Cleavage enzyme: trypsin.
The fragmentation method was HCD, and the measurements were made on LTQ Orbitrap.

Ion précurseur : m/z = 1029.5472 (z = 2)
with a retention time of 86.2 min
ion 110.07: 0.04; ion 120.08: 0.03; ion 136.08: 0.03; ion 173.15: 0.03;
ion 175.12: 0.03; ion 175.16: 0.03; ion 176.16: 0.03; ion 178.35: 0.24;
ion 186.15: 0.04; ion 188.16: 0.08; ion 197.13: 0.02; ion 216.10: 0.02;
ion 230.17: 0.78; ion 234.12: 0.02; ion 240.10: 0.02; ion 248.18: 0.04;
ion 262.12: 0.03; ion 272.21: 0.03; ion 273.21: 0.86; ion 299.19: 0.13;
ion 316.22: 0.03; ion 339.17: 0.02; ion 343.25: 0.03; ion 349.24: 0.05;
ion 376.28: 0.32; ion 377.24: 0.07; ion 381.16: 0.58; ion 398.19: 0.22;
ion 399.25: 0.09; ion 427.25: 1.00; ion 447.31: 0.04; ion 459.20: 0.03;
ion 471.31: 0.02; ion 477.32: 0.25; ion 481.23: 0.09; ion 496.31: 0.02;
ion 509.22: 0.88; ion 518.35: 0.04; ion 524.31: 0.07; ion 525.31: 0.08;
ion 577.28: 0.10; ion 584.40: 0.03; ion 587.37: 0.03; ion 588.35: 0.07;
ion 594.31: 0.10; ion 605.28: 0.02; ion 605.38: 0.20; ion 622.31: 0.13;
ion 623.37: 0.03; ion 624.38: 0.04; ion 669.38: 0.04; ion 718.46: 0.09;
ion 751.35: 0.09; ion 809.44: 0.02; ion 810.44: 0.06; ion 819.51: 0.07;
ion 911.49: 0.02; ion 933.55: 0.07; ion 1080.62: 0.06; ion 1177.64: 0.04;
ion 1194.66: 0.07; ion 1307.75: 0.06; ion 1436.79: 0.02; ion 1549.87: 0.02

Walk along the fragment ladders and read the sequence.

The neutral mass of the precursor (m/z 1029.5472, 2+) is 2057.080 Da.

y-ion series, C-terminus onward, starting at 19.018 (water plus a proton):
y1 376.28: +357.26 = K(+229.16)
y2 477.32: +101.04 = T
y3 605.38: +128.06 = Q
y4 718.46: +113.08 = L/I
y5 819.51: +101.05 = T
y6 933.55: +114.04 = N
y7 1080.62: +147.07 = F
y8 1194.66: +114.04 = N
y9 1307.75: +113.09 = L/I
y10 1436.79: +129.04 = E
y11 1549.87: +113.08 = L/I
Remaining mass between the last y ion and MH+: 508.22 = residues not identified by this step

b series | from N-terminus | start H+ (1.007):
b1 381.16: +380.15 = C(+47.98) with the terminal +229.16
b2 509.22: +128.06 = Q
b3 622.31: +113.09 = L/I
b4 751.35: +129.04 = E

Peptide matched to the spectrum: (tmt)-C(triox)QLEINFNTLQTK(tmt), computed mass 2057.087 Da. The mass differences alone cannot distinguish L from I.

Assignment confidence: 90%
Fragment assignments: 376.28 -> y1; 477.32 -> y2; 605.38 -> y3; 718.46 -> y4; 819.51 -> y5; 933.55 -> y6; 1080.62 -> y7; 1194.66 -> y8; 1307.75 -> y9; 1436.79 -> y10; 1549.87 -> y11; 381.16 -> b1; 509.22 -> b2; 622.31 -> b3; 751.35 -> b4; 587.37 -> y3-H2O; 588.35 -> y3-NH3; 1177.64 -> y8-NH3; 605.28 -> b3-NH3; 481.23 -> a2; 594.31 -> a3; 216.10 -> int(NT); 234.12 -> int(NF-CO); 262.12 -> int(NF); 120.08 -> immonium F; 230.17 -> intact tag